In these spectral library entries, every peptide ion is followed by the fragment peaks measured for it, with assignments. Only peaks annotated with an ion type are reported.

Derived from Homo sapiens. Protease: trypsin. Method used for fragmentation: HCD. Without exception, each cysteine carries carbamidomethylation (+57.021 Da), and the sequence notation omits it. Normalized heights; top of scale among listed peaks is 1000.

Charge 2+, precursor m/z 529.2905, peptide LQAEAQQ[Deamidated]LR
(175.121, 83) <y1>; (183.078, 32) <AE-H2O internal>;
(200.105, 34) <QA internal>; (201.089, 28) <AE internal>;
(214.156, 38) <a2>; (225.125, 179) <b2-NH3>;
(242.152, 428) <b2>; (288.206, 95) <y2>;
(313.189, 80) <b3>; (417.249, 48) <y3>;
(463.742, 158) <y8-H2O++>; (520.776, 11) <precursor-NH3++>;
(545.310, 69) <y4>; (616.348, 221) <y5>;
(727.381, 13) <y6-H2O>; (745.390, 193) <y6>;
(799.405, 26) <y7-NH3>; (816.429, 1000) <y7>;
(926.476, 12) <y8-H2O>; (927.463, 121) <y8-NH3>;
(944.486, 43) <y8>
Probability correct: 85%
Other candidates: LQAEAQ[Deamidated]QLR (confidence 15%)

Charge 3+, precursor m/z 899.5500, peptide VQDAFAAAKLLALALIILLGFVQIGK
(120.081, 703) <F immonium>; (129.102, 363) <y1-H2O>;
(147.113, 153) <y1>; (185.127, 320) <LA internal>;
(199.180, 186) <LL-CO internal>; (204.134, 300) <y2>;
(227.175, 195) <LL internal>; (228.134, 201) <b2>;
(242.150, 137) <QI internal>; (317.218, 214) <y3>;
(428.251, 132) <y4-NH3>; (445.274, 198) <y4>;
(544.345, 146) <y5>; (656.883, 144) <b13++>;
(691.411, 266) <y6>; (692.404, 629) <b14++>;
(748.434, 1000) <y7>; (748.946, 386) <b15++>;
(805.492, 261) <b16++>; (861.519, 371) <y8>;
(1087.692, 201) <y10>
Probability correct: 99%

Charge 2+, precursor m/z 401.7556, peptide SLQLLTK
(129.103, 139) <y1-H2O>; (130.086, 61) <y1-NH3>;
(147.113, 141) <y1>; (173.129, 1000) <a2>;
(197.129, 34) <LT-H2O internal>; (201.124, 445) <b2>;
(215.140, 34) <LT internal>; (230.150, 48) <y2-H2O>;
(242.150, 73) <LQ internal>; (248.161, 181) <y2>;
(292.693, 49) <y5-H2O++>; (355.233, 71) <LQL internal>;
(361.245, 116) <y3>; (474.328, 155) <y4>;
(584.378, 143) <y5-H2O>; (585.363, 312) <y5-NH3>;
(602.388, 418) <y5>
Probability correct: 98%

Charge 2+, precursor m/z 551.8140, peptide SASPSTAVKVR
(131.082, 461) <a2>; (157.098, 309) <SP-CO internal>;
(159.077, 789) <b2>; (175.120, 273) <y1>;
(185.092, 297) <SP internal>; (246.109, 219) <b3>;
(328.215, 187) <y6-H2O++>; (337.222, 79) <y6++>;
(380.737, 197) <y7++>; (402.282, 93) <y3>;
(429.265, 924) <y8++>; (472.781, 532) <y9++>;
(501.352, 221) <y4>; (572.389, 234) <y5>;
(673.436, 516) <y6>; (760.470, 567) <y7>;
(857.521, 1000) <y8>; (944.548, 238) <y9>
Probability correct: 99%

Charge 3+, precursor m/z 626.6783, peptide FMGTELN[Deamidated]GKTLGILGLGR
(120.081, 709) <F immonium>; (215.140, 387) <TL internal>;
(251.121, 1000) <a2>; (279.116, 306) <b2>;
(402.247, 383) <y4>; (515.331, 384) <y5>;
(542.846, 117) <y11++>; (600.354, 397) <y12++>;
(656.898, 364) <y13++>; (685.438, 408) <y7>;
(712.907, 95) <y14-NH3++>; (800.458, 600) <y16++>;
(800.959, 830) <y16++ isotope>; (865.976, 170) <y17++>;
(899.567, 373) <y9>; (1084.673, 126) <y11>;
(1199.704, 440) <y12>
Probability correct: 99%